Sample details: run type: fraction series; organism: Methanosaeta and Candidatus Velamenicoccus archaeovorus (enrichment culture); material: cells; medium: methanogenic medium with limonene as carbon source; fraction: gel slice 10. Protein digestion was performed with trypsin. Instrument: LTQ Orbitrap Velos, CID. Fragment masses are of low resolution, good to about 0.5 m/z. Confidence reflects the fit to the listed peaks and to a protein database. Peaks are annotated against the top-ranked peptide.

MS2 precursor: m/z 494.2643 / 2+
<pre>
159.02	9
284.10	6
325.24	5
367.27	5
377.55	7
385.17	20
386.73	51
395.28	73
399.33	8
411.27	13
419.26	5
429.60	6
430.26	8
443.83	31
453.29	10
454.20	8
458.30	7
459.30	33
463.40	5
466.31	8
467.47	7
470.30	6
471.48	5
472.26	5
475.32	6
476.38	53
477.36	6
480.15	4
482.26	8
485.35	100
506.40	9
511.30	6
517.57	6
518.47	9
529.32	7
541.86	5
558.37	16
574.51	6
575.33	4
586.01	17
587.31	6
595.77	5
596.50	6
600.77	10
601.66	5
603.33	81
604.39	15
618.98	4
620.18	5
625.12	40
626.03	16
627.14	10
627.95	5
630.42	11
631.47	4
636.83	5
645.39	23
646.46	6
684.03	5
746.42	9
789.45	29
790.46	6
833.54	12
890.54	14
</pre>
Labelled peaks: [(459.30, "y4"), (558.37, "y5"), (645.39, "y6"), (746.42, "y7"), (833.54, "y8"), (890.54, "y9"), (430.26, "b5"), (529.32, "b6"), (385.17, "y3-NH3"), (325.24, "b4-H2O"), (511.30, "b6-H2O"), (485.35, "precursor-H2O++"), (646.46, "y6 13C")]
Best candidate: PGSTSVGINR 99%
Mods: none | Chemical formula: C40H70N14O15 | Share of listed intensity explained: 28% | Cleavages seen: 6 of 9